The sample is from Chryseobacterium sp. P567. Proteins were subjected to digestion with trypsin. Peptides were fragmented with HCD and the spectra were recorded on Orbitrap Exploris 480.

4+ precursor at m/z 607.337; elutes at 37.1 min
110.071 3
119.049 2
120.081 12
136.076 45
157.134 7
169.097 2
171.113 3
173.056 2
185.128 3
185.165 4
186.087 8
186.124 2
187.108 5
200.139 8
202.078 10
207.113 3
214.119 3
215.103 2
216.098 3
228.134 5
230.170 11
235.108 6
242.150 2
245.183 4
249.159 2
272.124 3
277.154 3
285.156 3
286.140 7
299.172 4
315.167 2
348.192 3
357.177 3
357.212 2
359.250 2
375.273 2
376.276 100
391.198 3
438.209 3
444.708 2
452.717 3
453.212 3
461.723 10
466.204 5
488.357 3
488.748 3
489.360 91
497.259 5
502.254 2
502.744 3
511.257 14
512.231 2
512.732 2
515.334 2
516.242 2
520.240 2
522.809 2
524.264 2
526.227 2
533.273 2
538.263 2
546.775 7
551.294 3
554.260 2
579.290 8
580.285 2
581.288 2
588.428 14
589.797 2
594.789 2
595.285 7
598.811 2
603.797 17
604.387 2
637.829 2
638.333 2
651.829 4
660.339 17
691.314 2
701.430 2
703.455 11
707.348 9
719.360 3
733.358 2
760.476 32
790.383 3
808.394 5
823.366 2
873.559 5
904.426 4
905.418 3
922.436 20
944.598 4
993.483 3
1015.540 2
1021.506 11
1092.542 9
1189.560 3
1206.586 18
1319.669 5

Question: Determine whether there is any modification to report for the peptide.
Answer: Yes (a TMT 6/10/11-plex tag on K20).

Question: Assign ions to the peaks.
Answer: y1 376.276, y2 489.360, y2^2 245.183, y3 588.428, y4 703.455, y5 760.476, y6 873.559, y7 944.598, b2 214.119, b4 466.204, b5 579.290, b6 707.348, b7 808.394, b8 922.436, b8^2 461.723, b9 1021.506, b9^2 511.257, b10 1092.542, b10^2 546.775, b11 1206.586, b11^2 603.797, b12 1319.669, b12^2 660.339, y1-NH3 359.250, b7-H2O 790.383, b8-H2O 904.426, b8-NH3 905.418, b8-H2O^2 452.717, b8-NH3^2 453.212, b9-H2O^2 502.254, b9-NH3^2 502.744, b10-NH3^2 538.263, b11-NH3 1189.560, b11-H2O^2 594.789, b11-NH3^2 595.285, b12-NH3^2 651.829, b13-NH3^2 733.358, a2 186.124, a4 438.209, a5 551.294, AI-CO internal 157.134, VA internal 171.113, GD internal 173.056, AI internal 185.128, AN internal 186.087, DV-CO internal 187.108, NI-CO internal 200.139, YA-CO internal 207.113, DV internal 215.103, TN internal 216.098, NI internal 228.134, YA internal 235.108, LQ internal 242.150, IY-CO internal 249.159, GDV internal 272.124, IY internal 277.154, NVA internal 285.156, IGD internal 286.140, ANI internal 299.172, TNV internal 315.167, IYA internal 348.192, AIGD internal 357.177, NIY internal 391.198, imm(H) 110.071, imm(Y) 136.076, whole tag 230.170

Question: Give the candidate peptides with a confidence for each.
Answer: VNDHLQTNVANIYAIGDVIK(+229.16)
Estimated confidence: very high

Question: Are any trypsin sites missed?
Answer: No.

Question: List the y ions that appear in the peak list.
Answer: y1, y2, y3, y4, y5, y6 and y7.